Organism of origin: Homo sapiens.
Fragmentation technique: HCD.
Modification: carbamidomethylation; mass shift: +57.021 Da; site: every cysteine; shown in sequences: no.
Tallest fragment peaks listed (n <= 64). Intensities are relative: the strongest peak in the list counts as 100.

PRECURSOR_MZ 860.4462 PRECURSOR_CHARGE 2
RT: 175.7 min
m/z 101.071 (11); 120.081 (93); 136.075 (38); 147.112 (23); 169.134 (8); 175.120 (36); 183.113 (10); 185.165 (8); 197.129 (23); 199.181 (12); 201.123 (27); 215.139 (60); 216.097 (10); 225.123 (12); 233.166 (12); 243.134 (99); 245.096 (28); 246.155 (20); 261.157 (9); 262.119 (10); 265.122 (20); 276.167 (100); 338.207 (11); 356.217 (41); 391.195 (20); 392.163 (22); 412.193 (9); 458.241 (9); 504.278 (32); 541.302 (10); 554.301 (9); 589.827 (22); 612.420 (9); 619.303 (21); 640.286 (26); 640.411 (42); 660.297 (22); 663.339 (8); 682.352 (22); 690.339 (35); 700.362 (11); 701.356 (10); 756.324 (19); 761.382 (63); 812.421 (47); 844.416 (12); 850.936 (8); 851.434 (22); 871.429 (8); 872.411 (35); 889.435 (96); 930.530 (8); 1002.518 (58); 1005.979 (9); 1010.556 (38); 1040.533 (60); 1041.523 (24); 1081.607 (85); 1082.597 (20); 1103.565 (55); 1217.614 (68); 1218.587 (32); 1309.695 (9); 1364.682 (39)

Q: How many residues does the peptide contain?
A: It has 15 residues.

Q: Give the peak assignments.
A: y1 +R at 175.120, y2 +T at 276.167, y3 +D at 391.195, y4 +I at 504.278, y5 +D at 619.303, y6 +A at 690.339, y7 +A at 761.382, y8 +Q at 889.435, y9 +I at 1002.518, y10 +T at 1103.565, y11 +N at 1217.614, y12 +F at 1364.682, b2 +EL at 243.134, b3 +L at 356.217, y8-H2O at 871.429, y8-NH3 at 872.411, b2-H2O at 225.123, b3-H2O at 338.207, b6-H2O at 700.362, b6-NH3 at 701.356, a2 at 215.139, precursor-H2O++ at 851.434, int. NT at 216.097, int. FN at 262.119, Q immonium at 101.071, F immonium at 120.081

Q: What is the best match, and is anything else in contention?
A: ELLFNTIQAADIDTR
Confidence: very likely

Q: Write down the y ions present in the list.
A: y1, y2, y3, y4, y5, y6, y7, y8, y9, y10, y11 and y12.

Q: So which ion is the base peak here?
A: Assignment for m/z 276.167: y2, i.e. the last 2 residues (TR), charge 1+.

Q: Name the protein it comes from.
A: Actin-related protein 2 (ACTR2, P61160), residues 280 to 294.

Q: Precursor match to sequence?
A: Since the calculated m/z is 860.4492, the error works out to -3.5 ppm.